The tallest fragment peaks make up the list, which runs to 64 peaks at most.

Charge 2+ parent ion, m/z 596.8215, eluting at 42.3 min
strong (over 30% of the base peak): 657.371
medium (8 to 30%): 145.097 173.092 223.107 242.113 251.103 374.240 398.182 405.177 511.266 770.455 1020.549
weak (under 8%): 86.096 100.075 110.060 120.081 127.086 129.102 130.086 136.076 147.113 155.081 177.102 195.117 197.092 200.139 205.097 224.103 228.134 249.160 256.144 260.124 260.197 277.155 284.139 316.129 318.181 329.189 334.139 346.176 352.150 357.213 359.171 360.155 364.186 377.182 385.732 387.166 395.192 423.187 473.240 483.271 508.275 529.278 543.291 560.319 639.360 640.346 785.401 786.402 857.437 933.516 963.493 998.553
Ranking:
  ATSYIPWNIK 0.99
Modified residues: none
Theoretical neutral mass: 1191.6288 Da
Precursor mass error: -0.3 ppm
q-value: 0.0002
Order not fixed by the main ion series: A1-T2
Explained peaks:
86.096: imm L/I
129.102: y1-H2O+
130.086: y1-NH3+
136.076: imm Y
145.097: a2+
147.113: y1+
155.081: b2-H2O+
173.092: b2+
200.139: internal-NI-CO
223.107: internal-SY-CO
228.134: internal-NI
242.113: b3-H2O+
249.160: internal-YI-CO
251.103: internal-SY
256.144: internal-PW-CO
260.124: b3+
260.197: y2+
277.155: internal-YI
284.139: internal-PW
329.189: y5++
334.139: internal-TSY-H2O
346.176: internal-SYI-H2O
352.150: internal-TSY
357.213: y3-NH3+
364.186: internal-SYI
374.240: y3+
385.732: y6++
395.192: a4+
398.182: internal-PWN
405.177: b4-H2O+
423.187: b4+
511.266: internal-IPWN
543.291: y4-NH3+
560.319: y4+
640.346: y5-NH3+
657.371: y5+
770.455: y6+
933.516: y7+
1020.549: y8+

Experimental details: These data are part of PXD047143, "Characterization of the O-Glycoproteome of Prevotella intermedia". Species sampled: Prevotella intermedia ATCC 25611 = DSM 20706. Sample conditions: strain: ATCC 25611. Digestion was done with trypsin. The measurements were made on Orbitrap Fusion Lumos.